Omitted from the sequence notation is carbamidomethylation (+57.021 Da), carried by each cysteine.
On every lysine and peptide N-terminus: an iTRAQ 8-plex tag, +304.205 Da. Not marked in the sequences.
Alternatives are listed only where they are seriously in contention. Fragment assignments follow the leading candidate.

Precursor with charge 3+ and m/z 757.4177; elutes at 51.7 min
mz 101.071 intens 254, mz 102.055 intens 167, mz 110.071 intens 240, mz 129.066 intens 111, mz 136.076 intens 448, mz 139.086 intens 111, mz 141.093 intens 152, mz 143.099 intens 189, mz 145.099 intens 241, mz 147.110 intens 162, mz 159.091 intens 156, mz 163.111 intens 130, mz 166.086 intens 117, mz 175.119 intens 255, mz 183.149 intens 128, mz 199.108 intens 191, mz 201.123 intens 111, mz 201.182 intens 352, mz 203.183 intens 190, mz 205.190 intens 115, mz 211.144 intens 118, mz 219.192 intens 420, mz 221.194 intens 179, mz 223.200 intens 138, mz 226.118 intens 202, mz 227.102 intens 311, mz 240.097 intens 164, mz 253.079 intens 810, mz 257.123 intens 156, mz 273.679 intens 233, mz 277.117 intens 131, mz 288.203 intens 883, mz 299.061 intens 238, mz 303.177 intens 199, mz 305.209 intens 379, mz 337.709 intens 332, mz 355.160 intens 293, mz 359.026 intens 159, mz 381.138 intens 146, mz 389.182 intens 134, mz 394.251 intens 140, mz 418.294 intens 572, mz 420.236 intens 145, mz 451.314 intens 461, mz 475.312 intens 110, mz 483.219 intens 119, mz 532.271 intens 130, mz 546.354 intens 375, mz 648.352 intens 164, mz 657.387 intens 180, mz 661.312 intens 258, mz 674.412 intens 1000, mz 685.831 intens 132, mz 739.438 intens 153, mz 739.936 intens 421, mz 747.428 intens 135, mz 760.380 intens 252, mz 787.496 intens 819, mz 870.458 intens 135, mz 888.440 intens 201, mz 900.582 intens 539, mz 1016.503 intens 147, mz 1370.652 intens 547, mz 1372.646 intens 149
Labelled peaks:
  175.119 y1
  288.203 y2
  532.271 y4
  661.312 y5
  760.380 y6
  888.440 y7
  1016.503 y8
  1370.652 y11
  685.831 y11^2
  418.294 b1
  546.354 b2
  674.412 b3
  787.496 b4
  900.582 b5
  657.387 b3-17
  355.160 PEQ internal
  483.219 PEQQ internal
  101.071 imm. Q
  102.055 imm. E
Potential peptides:
- LQQLLPEQQQVEEDLR - 99%
Chemical formula: C91[13C]7H164N27[15N]O33
Explained intensity: 43%
Protein: Structural maintenance of chromosomes protein 4 (C7M84_009342, A0A423T748)
Taxon: Penaeus vannamei
Observed mass: 2269.231 Da

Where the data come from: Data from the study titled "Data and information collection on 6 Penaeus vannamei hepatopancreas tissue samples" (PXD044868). Material from Penaeus vannamei was analysed. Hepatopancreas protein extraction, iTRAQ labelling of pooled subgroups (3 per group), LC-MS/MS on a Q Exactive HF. Experimental condition: material: hepatopancreas; treatment: white spot syndrome virus infection; time: 12 h post infection. Protein digestion was performed with trypsin. Which instrument? Q Exactive HF.